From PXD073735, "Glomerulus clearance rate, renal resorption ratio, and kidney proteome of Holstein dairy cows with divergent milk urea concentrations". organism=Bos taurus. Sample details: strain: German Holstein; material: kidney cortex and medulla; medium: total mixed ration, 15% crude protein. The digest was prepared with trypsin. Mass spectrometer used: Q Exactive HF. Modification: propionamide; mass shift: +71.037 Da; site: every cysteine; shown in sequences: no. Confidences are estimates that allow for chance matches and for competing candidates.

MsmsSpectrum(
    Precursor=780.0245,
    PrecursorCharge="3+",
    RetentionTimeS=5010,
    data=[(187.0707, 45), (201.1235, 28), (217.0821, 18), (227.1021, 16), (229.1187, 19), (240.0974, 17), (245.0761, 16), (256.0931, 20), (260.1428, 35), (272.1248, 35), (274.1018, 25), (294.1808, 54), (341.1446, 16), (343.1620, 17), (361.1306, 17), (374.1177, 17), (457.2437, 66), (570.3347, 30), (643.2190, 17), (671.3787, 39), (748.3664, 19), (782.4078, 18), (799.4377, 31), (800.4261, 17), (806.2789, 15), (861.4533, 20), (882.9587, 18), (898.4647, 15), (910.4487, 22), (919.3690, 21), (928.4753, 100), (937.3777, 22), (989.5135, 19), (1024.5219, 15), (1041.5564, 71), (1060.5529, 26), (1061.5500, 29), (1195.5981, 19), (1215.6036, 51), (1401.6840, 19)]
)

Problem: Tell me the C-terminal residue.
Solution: Lysine, i.e. K.

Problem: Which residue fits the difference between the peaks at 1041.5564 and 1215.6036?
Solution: The separation is 174.0472, consistent with cysteine (C) with propionamide at residue mass 174.0463.

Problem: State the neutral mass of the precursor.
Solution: 2337.052 Da [(m/z − 1.00728) × 3].

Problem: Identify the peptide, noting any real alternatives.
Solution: GETDEEYLWCIEQTLYFK
Certainty: confident

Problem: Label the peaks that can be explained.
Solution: {"y7": 928.4753, "y8": 1041.5564, "y3": 457.2437, "y2": 294.1808, "y9": 1215.6036, "b2": 187.0707, "y5": 671.3787, "y6": 799.4377, "b8": 937.3777, "b8-H2O": 919.3690, "y10": 1401.6840, "internal TD": 217.0821, "y6-NH3": 782.4078, "b6-H2O": 643.2190, "internal DEE": 374.1177, "internal WC": 361.1306, "internal DE": 245.0761, "b7-H2O": 806.2789}